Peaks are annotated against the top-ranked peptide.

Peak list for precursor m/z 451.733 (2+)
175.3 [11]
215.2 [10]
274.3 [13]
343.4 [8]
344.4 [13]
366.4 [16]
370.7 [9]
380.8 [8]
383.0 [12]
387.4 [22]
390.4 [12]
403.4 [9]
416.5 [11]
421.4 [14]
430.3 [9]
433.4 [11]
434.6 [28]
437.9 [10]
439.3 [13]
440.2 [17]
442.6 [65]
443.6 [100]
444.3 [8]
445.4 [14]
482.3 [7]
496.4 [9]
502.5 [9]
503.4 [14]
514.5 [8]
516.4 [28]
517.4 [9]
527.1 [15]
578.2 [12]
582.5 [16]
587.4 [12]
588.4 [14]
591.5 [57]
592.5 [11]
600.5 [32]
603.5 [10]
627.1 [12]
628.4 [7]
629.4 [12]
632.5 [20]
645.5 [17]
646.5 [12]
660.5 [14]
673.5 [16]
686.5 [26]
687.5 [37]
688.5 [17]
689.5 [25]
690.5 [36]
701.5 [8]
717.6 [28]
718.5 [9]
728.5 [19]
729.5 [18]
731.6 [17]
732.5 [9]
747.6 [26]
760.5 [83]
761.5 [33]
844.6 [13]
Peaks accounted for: 175.3: y(1), 274.3: y(2), 380.8: y(6)^2, 387.4: y(3), 416.5: y(7)^2, 442.6: precursor-H2O^2, 516.4: y(4), 517.4: y(4) iso1, 628.4: y(5)-NH3, 629.4: b(6), 645.5: y(5), 728.5: b(7), 760.5: y(6), 761.5: y(6) iso1
Candidates: {"AADEELVR": "high, 99%"}
Modifications: none | Monoisotopic mass: 901.4505 Da | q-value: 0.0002

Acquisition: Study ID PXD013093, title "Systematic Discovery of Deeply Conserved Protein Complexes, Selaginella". The material is from Selaginella moellendorffii. Experimental condition: run type: fraction series; material: green tissue; extract: native protein extract, size exclusion chromatography; fraction: SEC fraction 05. The proteins underwent trypsin digestion. The peptides were measured on Orbitrap Fusion Lumos. Low-resolution MS/MS; allow 0.5 m/z on fragment masses.